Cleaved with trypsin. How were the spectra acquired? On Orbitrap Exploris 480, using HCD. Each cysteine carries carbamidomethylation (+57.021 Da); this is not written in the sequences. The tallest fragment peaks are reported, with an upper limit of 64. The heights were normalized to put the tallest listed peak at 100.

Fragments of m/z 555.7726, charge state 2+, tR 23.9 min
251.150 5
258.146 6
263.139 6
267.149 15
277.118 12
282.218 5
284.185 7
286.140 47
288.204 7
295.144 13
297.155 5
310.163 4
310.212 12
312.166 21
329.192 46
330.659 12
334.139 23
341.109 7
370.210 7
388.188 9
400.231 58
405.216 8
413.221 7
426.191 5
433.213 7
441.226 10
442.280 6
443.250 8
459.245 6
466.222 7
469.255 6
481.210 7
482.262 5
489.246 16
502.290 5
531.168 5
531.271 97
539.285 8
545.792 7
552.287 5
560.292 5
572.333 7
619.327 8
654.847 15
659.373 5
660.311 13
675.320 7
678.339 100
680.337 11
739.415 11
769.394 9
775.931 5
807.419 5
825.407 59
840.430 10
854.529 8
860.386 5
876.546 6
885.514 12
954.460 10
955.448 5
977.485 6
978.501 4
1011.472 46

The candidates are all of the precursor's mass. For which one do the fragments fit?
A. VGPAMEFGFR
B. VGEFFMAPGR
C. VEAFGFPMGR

Answer: B
Matched fragment ions of the b and y series: 2 for A, 9 for B and 1 for C.

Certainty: firm, 99%
Identified fragments: 258.15 (a3+), 267.15 (internal FF-CO), 277.12 (internal EF), 286.14 (b3+), 295.14 (internal FF), 312.17 (y3-NH3+), 329.19 (y3+), 334.14 (internal GEF), 400.23 (y4+), 405.22 (a4+), 433.21 (b4+), 481.21 (internal GEFF), 531.27 (y5+), 678.34 (y6+), 825.41 (y7+), 954.46 (y8+), 1011.47 (y9+)